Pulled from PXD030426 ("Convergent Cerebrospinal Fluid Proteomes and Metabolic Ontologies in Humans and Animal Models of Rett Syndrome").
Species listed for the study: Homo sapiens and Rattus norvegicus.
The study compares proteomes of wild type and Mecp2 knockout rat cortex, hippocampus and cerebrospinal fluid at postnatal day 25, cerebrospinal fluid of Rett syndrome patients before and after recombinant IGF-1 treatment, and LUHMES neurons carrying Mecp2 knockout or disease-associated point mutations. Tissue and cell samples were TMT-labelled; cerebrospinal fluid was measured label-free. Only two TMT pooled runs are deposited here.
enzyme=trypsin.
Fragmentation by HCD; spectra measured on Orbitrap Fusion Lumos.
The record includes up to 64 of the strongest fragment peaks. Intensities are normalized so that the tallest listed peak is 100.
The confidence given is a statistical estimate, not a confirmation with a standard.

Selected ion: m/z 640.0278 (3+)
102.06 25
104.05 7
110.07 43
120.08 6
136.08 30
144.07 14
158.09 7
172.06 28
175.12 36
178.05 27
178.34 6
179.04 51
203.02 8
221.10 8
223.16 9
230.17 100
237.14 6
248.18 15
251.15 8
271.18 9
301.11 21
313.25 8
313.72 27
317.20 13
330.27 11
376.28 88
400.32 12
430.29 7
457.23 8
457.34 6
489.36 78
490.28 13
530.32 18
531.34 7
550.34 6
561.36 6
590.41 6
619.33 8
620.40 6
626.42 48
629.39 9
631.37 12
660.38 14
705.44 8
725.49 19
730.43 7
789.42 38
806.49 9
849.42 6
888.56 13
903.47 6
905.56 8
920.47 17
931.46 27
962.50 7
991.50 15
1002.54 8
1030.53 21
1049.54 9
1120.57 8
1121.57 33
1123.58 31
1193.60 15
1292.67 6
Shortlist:
* [TMT6plex]-AETGDK[Succinyl]VYVHLK[TMT6plex], probability 0.85
* something unlisted, probability 0.15
Modifications: a TMT 6/10/11-plex tag on the N-terminus, succinylation on K6 and a TMT 6/10/11-plex tag on K12 | Elemental formula: C81[13C]8H142N18[15N]2O26 | Monoisotopic mass: 1917.0613 Da | Explained intensity: 47% | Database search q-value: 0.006 | Neutral mass: 1917.062 Da | Stretches of unproven order: A1-K6
Fragment ions: y1 +K[TMT6plex] at 376.28, y2 +L at 489.36, y3 +H at 626.42, y3^2 at 313.72, y4 +V at 725.49, y5 +Y at 888.56, b6 at 931.46, b7 +V at 1030.53, b8 +Y at 1193.60, b9 +V at 1292.67, b6-18^2 at 457.23, a6 at 903.47, a7 at 1002.54, immonium E at 102.06, immonium H at 110.07, immonium Y at 136.08, intact tag at 230.17